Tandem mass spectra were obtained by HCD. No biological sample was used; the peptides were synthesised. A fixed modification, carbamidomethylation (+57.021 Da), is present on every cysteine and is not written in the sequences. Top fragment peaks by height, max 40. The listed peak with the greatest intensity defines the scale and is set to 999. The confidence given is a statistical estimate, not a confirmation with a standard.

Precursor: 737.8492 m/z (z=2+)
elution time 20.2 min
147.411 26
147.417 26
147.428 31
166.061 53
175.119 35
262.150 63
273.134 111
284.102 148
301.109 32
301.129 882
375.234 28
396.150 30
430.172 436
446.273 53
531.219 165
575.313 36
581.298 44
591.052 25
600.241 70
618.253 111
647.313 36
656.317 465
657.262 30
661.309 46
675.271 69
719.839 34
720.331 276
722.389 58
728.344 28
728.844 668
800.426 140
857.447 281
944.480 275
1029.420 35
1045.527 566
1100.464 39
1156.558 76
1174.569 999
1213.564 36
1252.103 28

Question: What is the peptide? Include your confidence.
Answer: YHETSGPQEALSR - high

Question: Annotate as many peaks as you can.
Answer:
1174.569	y11
301.129	b2
728.844	prec-H2O++
1045.527	y10
656.317	y12++
430.172	b3
857.447	y8
944.480	y9
531.219	b4
800.426	y7
618.253	b5
273.134	a2
1156.558	y11-H2O
600.241	b5-H2O
675.271	b6
262.150	y2
446.273	y4
1100.464	b10
647.313	y12-H2O++
575.313	y5
1029.420	b9
175.119	y1
657.262	b6-H2O
375.234	y3